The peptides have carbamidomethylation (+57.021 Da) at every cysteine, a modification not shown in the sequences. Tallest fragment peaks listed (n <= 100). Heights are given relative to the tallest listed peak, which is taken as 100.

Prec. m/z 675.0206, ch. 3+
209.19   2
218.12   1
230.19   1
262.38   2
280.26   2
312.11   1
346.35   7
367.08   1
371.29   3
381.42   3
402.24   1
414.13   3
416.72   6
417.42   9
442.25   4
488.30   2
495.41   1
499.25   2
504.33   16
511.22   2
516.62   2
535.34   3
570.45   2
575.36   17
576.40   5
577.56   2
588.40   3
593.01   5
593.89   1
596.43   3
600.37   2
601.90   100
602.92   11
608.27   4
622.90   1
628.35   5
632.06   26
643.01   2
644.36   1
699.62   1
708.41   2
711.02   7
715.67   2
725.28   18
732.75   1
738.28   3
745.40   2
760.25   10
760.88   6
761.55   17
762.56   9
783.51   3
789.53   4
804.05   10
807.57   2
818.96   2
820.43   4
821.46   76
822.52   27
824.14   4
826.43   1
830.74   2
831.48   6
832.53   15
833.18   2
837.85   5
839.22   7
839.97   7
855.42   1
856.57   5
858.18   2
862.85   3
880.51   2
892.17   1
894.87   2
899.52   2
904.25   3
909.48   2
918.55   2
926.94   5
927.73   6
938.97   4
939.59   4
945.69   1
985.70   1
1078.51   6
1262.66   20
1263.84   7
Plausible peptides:
- [Formyl]-LAVTTHGLPCLAWASAQAK [0.85]
Share of listed intensity explained: 69%
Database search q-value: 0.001
Taxon: Homo sapiens
Neutral mass: 2022.040 Da
Residues whose order the peaks leave open: L1-V3, T4-G7, Q17-A18
Annotation: 209.19 = y4++, 346.35 = y3, 381.42 = y7++, 417.42 = y4, 504.33 = y5, 575.36 = y6, 576.40 = y6 iso1, 596.43 = b11++, 601.90 = y11++, 632.06 = b12++, 708.41 = b7, 725.28 = b13++, 760.25 = b14++, 761.55 = y7, 762.56 = y7 iso1, 804.05 = b15++, 821.46 = b8, 822.52 = b8 iso1, 832.53 = y8, 856.57 = y16++, 918.55 = b9, 938.97 = b18++, 1078.51 = b10, 1262.66 = b12, 1263.84 = b12 iso1

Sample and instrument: The material is from Homo sapiens. Experimental condition: material: blood plasma, immunodepleted of 14 abundant proteins. The proteins were cleaved with trypsin. Peptides were fragmented with CID and the spectra were recorded on LTQ Orbitrap Elite. Expect fragment mass errors of up to 0.5 m/z.